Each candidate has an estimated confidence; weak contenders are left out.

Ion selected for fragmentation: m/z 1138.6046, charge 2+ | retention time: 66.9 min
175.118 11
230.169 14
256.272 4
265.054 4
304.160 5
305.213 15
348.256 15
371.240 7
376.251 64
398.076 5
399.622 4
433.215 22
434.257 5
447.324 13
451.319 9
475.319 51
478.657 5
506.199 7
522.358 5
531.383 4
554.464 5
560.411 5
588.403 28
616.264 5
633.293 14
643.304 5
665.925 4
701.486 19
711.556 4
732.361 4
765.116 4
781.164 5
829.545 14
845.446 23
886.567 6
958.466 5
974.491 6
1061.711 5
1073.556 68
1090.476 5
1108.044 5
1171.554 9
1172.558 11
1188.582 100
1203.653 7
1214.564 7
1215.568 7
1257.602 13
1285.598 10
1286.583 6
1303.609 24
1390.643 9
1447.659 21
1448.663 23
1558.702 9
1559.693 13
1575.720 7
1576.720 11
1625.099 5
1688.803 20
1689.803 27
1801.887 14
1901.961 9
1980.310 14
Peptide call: [TMTpro]-AVILQGSN[Deamidated]DVELVAEGNSR [99%]
Modified residues: a TMTpro tag on the N-terminus and deamidation on N8
Monoisotopic mass: 2275.1980 Da
Precursor mass error: -1.5 ppm
Matched intensity: 80%
Cleavages seen: 15 of 18
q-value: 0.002
Observed mass: 2275.195 Da
Order not shown by the fragments: A14-E15, G16-S18
Assignments:
m/z 175.118: y1
m/z 433.215: y4
m/z 633.293: y6
m/z 732.361: y7
m/z 845.446: y8
m/z 974.491: y9
m/z 1073.556: y10
m/z 1188.582: y11
m/z 1303.609: y12
m/z 1390.643: y13
m/z 1447.659: y14
m/z 1575.720: y15
m/z 1688.803: y16
m/z 1801.887: y17
m/z 376.251: b1
m/z 475.319: b2
m/z 588.403: b3
m/z 701.486: b4
m/z 829.545: b5
m/z 886.567: b6
m/z 1203.653: b9
m/z 616.264: y6-17
m/z 1171.554: y11-17
m/z 1285.598: y12-18
m/z 1286.583: y12-17
m/z 643.304: y12-18(2+)
m/z 1558.702: y15-17
m/z 348.256: a1
m/z 447.324: a2
m/z 560.411: a3
m/z 305.213: cleaved tag
m/z 1172.558: y11-17 isotope
m/z 1448.663: y14 isotope
m/z 1559.693: y15-17 isotope
m/z 1576.720: y15 isotope
m/z 1689.803: y16 isotope

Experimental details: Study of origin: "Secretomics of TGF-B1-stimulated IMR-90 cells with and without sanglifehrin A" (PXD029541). This sample is of Homo sapiens origin. The sample: strain: IMR-90; material: lung fibroblast culture supernatant (secretome); method: TMT multiplexed, Orbitrap Fusion Lumos; extract: tryptic peptides. Digestion protease: trypsin.